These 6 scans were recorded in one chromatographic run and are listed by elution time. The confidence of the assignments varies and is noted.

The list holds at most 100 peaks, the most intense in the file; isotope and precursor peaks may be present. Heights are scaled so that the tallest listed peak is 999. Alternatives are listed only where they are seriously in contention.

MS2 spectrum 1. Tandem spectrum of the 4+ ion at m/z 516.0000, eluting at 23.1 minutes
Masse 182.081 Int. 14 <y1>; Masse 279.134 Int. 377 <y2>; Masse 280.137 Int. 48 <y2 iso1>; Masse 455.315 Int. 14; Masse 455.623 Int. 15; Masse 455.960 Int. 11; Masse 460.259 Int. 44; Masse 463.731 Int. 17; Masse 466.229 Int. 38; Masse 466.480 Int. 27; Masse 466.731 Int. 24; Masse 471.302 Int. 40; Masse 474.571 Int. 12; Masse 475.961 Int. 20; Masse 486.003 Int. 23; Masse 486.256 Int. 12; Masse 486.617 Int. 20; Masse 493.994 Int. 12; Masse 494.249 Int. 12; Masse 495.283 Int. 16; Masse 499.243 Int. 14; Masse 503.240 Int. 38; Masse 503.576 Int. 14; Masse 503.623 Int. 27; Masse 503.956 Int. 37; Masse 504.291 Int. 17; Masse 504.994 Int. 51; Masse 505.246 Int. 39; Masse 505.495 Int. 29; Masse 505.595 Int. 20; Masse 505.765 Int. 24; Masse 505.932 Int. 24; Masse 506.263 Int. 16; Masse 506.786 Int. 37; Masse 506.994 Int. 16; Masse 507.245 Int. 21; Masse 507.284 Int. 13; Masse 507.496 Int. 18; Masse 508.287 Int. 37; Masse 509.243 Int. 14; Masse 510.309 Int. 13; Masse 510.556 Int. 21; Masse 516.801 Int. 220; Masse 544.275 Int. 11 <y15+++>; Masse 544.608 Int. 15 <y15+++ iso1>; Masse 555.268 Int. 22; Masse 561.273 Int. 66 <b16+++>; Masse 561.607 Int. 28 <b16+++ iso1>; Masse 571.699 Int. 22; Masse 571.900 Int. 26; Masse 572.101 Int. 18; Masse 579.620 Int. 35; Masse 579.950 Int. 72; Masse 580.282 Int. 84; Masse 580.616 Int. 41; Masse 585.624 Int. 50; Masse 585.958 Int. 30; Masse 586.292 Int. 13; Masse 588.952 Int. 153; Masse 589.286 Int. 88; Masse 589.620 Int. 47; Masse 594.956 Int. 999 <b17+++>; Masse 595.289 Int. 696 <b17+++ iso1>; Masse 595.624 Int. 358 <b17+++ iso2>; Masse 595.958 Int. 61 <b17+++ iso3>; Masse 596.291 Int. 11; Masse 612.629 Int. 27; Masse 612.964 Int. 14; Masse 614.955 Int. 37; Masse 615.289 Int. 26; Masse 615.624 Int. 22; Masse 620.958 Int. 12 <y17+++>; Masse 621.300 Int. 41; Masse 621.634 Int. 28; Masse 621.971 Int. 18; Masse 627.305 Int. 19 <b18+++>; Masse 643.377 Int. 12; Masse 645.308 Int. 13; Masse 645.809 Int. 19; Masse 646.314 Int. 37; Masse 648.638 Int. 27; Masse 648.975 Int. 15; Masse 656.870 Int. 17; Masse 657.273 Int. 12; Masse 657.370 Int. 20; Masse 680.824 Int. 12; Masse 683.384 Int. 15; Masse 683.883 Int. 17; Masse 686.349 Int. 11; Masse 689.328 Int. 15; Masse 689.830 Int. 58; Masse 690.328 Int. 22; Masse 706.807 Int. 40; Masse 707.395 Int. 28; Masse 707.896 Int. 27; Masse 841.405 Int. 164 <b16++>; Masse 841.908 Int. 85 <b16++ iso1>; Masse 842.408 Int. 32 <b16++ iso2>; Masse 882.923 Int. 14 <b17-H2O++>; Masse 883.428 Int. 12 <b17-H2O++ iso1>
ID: VTDDFHGRPRPTSGSATPY
Confidence: favoured

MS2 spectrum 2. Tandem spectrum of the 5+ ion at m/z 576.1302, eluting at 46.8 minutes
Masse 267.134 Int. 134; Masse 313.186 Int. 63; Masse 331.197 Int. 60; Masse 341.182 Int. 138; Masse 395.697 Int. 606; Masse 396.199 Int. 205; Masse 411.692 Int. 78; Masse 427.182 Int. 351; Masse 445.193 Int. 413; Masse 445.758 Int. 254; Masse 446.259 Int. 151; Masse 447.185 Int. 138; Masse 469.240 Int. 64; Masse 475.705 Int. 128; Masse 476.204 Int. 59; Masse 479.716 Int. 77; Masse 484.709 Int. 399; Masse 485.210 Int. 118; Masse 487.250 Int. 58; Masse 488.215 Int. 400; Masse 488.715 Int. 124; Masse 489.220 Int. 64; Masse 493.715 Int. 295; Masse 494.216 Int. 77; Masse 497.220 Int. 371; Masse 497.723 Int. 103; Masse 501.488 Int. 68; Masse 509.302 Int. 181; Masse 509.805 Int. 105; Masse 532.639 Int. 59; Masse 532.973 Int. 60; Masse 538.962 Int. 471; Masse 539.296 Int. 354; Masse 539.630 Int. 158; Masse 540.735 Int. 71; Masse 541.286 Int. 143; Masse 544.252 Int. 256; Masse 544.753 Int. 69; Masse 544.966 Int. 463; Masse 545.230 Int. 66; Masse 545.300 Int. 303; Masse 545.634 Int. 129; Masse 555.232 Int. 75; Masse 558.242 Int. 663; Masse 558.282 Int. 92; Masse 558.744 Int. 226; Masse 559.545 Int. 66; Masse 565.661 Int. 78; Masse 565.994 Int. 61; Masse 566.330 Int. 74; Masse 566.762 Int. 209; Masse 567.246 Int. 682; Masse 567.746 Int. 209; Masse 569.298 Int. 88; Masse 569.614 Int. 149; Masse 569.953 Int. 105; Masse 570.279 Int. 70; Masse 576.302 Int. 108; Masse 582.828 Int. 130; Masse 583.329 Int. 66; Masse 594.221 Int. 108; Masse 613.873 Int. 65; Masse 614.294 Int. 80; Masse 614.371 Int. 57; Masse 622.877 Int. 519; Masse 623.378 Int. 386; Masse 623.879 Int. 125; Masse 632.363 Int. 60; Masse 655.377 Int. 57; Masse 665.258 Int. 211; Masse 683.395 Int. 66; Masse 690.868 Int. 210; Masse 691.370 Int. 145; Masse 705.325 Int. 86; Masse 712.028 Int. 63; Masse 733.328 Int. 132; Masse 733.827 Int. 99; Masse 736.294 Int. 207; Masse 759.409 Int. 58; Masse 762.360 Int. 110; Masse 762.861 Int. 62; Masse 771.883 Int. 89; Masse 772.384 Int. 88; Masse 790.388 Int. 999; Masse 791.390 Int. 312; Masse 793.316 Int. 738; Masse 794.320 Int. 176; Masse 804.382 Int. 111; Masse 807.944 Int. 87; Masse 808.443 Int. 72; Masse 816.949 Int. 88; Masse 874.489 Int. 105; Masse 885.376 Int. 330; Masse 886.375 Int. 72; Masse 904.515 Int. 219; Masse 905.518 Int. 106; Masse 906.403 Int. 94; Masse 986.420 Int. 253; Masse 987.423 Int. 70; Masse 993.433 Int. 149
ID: unassigned

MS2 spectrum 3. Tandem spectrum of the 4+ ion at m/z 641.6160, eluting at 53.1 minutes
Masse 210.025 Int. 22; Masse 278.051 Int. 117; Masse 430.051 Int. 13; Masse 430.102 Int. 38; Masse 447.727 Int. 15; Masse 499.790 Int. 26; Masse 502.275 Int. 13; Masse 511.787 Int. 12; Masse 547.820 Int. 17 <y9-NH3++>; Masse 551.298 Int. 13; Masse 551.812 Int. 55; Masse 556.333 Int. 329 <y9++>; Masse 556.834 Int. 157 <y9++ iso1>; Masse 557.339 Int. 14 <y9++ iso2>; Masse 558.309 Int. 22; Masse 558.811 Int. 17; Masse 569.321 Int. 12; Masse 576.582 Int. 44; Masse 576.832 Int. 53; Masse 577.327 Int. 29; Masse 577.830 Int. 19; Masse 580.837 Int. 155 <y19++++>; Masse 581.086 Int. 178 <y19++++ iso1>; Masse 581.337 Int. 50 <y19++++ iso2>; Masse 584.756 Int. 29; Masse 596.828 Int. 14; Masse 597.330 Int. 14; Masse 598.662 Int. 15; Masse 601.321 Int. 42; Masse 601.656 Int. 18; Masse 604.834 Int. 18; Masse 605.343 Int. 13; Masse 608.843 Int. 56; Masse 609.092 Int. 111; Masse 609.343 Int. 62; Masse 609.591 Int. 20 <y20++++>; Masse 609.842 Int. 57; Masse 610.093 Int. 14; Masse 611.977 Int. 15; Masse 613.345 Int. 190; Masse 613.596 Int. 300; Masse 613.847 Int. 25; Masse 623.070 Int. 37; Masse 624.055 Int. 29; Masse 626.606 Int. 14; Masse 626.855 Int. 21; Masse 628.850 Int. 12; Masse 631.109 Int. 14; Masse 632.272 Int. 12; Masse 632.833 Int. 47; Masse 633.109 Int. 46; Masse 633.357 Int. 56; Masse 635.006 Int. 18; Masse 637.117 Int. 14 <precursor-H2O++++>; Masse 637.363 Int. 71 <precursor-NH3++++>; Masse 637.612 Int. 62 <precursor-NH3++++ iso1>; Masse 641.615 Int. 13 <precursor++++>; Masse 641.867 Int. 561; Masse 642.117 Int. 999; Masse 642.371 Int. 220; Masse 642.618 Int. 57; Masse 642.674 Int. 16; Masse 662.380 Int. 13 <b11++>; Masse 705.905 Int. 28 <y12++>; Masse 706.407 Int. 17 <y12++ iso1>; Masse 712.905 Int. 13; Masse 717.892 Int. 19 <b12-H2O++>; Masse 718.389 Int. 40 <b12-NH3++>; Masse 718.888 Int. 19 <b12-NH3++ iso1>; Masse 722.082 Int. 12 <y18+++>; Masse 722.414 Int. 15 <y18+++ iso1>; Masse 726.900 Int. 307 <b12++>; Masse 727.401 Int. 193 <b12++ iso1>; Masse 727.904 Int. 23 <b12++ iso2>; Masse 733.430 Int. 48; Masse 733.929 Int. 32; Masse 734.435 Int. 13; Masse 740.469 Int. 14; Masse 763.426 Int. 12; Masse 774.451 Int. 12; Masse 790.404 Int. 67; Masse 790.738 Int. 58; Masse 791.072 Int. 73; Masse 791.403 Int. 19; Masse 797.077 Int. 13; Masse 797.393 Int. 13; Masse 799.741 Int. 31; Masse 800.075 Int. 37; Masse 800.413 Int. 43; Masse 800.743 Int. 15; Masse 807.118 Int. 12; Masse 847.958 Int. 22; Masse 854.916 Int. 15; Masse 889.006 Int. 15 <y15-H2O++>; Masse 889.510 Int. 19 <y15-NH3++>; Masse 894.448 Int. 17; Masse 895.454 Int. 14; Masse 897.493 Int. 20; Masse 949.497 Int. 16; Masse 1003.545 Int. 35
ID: KDRLQQLRDIGEPIKRRAEEL
Confidence: probable

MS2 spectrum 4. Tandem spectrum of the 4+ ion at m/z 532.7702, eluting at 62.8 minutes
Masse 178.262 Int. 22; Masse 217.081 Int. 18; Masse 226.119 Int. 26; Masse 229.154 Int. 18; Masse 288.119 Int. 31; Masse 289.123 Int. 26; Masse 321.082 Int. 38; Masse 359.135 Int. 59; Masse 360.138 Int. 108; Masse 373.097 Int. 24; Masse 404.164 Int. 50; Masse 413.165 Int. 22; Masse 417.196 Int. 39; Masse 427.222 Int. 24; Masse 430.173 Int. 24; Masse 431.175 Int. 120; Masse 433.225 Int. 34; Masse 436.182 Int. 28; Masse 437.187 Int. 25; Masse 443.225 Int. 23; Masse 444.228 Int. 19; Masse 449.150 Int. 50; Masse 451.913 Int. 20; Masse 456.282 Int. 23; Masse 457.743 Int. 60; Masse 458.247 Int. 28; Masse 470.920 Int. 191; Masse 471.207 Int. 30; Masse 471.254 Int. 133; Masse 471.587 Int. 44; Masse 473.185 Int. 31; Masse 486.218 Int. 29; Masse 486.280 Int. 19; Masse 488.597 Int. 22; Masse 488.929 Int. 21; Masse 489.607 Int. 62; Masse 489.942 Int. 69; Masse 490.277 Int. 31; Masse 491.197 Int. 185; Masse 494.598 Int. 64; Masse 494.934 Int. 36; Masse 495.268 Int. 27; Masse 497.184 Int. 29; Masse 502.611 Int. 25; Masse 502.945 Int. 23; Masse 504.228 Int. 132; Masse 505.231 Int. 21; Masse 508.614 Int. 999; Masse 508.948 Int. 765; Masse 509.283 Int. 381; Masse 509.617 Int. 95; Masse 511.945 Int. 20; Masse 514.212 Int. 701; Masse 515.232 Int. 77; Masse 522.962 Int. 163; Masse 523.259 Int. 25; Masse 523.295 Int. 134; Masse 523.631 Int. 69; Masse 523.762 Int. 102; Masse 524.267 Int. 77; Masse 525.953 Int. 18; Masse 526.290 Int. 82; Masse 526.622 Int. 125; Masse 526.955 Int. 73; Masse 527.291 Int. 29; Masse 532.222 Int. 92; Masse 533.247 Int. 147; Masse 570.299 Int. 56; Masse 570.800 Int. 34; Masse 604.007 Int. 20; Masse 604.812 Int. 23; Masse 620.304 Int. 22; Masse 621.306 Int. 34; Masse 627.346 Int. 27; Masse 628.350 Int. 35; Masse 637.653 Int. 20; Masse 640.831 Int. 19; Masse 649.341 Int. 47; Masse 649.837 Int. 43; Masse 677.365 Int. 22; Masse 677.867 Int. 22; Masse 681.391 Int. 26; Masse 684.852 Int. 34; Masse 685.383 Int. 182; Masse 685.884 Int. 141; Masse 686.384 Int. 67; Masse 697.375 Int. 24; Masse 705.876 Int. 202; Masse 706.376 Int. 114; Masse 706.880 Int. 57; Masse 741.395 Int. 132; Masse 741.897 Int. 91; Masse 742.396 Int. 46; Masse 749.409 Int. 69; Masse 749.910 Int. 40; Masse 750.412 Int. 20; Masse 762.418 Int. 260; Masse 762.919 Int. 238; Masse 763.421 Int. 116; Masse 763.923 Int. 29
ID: no reliable match

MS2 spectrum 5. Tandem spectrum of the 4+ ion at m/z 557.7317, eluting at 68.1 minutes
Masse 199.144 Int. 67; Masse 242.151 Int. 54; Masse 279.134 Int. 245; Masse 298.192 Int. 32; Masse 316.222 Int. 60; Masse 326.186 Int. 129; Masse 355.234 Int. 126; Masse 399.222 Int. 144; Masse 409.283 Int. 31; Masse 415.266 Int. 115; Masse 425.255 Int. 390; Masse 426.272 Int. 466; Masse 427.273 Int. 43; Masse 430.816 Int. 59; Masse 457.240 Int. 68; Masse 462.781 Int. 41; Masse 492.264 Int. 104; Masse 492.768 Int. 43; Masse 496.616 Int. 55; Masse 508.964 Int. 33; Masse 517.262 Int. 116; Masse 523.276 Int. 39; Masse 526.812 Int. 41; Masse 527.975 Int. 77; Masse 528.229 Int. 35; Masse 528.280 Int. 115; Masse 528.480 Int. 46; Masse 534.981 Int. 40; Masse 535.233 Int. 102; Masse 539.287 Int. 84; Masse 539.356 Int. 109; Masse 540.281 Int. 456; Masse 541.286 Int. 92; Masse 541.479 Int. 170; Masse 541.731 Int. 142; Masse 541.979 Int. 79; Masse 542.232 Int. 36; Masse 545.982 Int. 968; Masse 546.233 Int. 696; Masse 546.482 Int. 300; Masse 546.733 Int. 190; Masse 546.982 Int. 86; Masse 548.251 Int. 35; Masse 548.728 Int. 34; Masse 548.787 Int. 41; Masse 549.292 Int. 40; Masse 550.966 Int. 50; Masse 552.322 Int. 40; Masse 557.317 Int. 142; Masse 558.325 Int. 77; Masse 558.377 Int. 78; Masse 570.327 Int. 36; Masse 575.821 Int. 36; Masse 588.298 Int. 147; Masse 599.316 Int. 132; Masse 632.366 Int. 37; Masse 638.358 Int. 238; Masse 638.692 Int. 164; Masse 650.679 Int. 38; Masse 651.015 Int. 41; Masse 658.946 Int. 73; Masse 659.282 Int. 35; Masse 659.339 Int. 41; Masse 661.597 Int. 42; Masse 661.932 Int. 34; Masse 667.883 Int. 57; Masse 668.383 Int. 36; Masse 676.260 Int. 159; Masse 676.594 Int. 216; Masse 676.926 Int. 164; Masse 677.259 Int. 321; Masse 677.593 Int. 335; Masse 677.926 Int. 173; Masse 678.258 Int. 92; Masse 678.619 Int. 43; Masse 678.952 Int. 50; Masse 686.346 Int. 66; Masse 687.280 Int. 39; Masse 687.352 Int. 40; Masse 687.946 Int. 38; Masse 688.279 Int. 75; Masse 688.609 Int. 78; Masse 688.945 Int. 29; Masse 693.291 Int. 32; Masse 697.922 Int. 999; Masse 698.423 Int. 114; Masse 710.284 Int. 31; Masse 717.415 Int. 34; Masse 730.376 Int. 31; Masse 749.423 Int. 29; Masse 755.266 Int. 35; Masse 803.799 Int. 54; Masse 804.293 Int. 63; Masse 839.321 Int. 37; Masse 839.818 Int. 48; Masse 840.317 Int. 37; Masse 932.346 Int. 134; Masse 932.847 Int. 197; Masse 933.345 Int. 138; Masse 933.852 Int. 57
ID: no reliable match

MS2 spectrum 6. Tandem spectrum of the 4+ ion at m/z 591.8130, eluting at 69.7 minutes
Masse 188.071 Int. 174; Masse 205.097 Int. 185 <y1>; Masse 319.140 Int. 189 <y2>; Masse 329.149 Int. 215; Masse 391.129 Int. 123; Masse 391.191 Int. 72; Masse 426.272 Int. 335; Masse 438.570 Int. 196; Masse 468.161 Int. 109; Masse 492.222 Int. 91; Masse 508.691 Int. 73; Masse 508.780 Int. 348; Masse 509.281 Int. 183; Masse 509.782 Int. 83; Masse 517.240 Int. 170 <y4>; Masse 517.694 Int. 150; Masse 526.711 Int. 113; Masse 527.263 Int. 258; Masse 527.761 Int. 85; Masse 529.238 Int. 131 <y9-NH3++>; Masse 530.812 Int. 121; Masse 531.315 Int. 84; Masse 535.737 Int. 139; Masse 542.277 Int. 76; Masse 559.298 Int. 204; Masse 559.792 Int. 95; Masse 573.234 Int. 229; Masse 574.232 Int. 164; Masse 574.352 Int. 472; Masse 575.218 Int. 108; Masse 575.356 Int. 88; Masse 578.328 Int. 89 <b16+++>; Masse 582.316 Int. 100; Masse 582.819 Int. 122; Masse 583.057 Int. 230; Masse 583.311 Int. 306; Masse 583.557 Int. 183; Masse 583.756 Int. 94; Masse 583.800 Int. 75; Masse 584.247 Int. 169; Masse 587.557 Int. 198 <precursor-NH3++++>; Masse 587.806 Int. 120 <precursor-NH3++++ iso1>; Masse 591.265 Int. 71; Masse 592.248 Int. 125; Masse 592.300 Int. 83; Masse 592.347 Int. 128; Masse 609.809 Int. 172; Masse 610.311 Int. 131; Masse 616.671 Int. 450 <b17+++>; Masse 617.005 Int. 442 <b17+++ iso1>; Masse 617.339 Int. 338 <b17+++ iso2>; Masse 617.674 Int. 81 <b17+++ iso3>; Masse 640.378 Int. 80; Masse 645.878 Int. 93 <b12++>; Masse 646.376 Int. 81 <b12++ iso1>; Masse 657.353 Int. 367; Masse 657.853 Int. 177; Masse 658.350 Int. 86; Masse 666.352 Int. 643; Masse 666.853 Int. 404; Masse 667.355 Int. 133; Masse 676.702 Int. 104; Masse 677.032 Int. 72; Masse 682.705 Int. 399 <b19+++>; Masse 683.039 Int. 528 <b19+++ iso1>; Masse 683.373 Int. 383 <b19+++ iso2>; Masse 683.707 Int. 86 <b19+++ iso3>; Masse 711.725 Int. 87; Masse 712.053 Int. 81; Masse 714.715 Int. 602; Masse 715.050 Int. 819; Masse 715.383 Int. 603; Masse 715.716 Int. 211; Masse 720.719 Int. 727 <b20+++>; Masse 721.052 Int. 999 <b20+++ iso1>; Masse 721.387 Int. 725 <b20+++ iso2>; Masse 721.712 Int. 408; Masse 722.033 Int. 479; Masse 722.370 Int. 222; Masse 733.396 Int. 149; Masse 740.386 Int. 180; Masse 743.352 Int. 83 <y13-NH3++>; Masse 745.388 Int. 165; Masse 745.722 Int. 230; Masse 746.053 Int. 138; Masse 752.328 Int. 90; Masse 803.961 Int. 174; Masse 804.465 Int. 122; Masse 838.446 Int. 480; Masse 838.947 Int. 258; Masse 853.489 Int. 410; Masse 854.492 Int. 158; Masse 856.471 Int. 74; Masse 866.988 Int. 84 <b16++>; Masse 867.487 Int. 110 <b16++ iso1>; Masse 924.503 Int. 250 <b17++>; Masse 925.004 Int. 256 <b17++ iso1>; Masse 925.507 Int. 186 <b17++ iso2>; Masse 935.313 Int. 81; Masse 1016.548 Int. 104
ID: IAAVKHLESVIETRNADPTNW
Confidence: probable

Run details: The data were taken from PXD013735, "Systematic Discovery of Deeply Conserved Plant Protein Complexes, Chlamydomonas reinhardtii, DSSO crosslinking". The sample was prepared from Chlamydomonas reinhardtii. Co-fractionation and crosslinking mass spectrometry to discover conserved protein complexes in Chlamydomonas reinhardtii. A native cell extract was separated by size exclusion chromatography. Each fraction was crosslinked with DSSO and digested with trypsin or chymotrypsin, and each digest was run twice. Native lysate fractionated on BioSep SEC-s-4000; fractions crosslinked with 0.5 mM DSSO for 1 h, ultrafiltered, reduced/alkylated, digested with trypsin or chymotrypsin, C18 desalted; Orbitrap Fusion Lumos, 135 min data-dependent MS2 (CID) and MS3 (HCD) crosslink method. Sample conditions: run type: fraction series; strain: UTEX 90; material: whole-cell native extract; treatment: DSSO crosslinking (0.5 mM, 1 hour); extract: size exclusion chromatography fraction of native extract; fraction: SEC fraction 14. Protease used: chymotrypsin. Fragmentation: CID; instrument: Orbitrap Fusion Lumos.